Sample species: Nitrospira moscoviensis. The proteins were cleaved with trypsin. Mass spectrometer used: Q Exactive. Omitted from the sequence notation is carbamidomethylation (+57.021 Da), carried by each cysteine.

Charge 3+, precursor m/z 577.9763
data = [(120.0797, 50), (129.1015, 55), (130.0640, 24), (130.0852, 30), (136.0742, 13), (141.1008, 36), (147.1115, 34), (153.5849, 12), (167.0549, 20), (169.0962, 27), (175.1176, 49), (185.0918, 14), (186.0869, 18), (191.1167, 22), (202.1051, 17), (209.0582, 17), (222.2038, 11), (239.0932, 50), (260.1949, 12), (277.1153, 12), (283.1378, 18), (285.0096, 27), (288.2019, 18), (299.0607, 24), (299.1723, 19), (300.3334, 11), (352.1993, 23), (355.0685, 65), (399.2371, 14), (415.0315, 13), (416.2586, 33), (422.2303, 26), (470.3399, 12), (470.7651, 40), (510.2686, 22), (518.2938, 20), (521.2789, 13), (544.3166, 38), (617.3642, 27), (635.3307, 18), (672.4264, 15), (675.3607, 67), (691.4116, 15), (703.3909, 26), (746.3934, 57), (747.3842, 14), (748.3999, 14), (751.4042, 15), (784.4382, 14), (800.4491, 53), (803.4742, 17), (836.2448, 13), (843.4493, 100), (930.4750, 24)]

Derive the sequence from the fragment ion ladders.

Precursor at m/z 577.9763 and 3+, hence neutral mass 1730.907 Da.

y ladder (C-terminus first), start = water + proton (19.018):
y1 175.1176: +156.0998 = R
y2 288.2019: +113.0843 = L/I
y3 416.2586: +128.0567 = Q
y4 544.3166: +128.0580 = Q
y5 675.3607: +131.0441 = M
y6 746.3934: +71.0327 = A
y7 843.4493: +97.0559 = P
y8 930.4750: +87.0257 = S
Subtract the last y ion from the whole peptide (MH+): 801.44 = an unresolved gap

b ladder, read from the N-terminal end, beginning with a proton (1.007):
b ion 518.2938: +517.2865 = an unresolved gap
b ion 617.3642: +99.0704 = V

From b 617.3642, y 930.4750 and the neutral mass: 185.08 = possibly A + N, or G + Q (order not shown)

These steps get as far as {517.2865}V{185.08}SPAMQQLR, leaving the gaps open. Leu and Ile weigh the same, so both are written L.

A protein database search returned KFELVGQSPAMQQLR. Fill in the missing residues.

KFEL accounts for the 517.2865 gap (calc. 517.290).
GQ accounts for the 185.08 gap (calc. 185.080).
Peptide mass: 1730.914 Da (calculated).

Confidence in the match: very high
Fragment ions: 175.1176 is y1 +R; 288.2019 is y2 +L; 416.2586 is y3 +Q; 544.3166 is y4 +Q; 675.3607 is y5 +M; 746.3934 is y6 +A; 843.4493 is y7 +P; 422.2303 is y7^2; 930.4750 is y8 +S; 518.2938 is b4; 617.3642 is b5 +V; 399.2371 is y3-NH3; 784.4382 is b7-H2O; 120.0797 is immonium F